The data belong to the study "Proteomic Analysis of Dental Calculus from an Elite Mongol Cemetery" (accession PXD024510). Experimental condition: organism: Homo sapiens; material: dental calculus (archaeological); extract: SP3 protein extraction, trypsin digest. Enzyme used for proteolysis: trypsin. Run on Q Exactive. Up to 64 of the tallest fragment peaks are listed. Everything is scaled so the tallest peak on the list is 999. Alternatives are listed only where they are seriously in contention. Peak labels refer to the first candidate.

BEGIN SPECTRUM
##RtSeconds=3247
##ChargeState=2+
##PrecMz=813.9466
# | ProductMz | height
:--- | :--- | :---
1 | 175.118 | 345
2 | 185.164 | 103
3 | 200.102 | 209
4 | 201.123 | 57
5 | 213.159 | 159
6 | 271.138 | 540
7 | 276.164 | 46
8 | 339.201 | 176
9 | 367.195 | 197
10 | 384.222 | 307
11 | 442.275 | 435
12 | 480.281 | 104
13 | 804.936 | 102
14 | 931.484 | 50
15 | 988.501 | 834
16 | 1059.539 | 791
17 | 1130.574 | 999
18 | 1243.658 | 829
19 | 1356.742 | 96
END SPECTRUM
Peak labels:
175.118 y1 +R
276.164 y2 +T
931.484 y8
988.501 y9 +G
1059.539 y10 +A
1130.574 y11 +A
1243.658 y12 +L
1356.742 y13 +I
200.102 b2 +QA
271.138 b3 +A
384.222 b4 +I
367.195 b4-NH3
480.281 b5-NH3
804.936 parent-H2O^2+
185.164 int(VL-CO)
213.159 int(VL)
Peptide call: QAAILAAGGEVLQETR [confident]
PTMs: none
Bond coverage: 9 of 15
Neutral mass: 1625.879 Da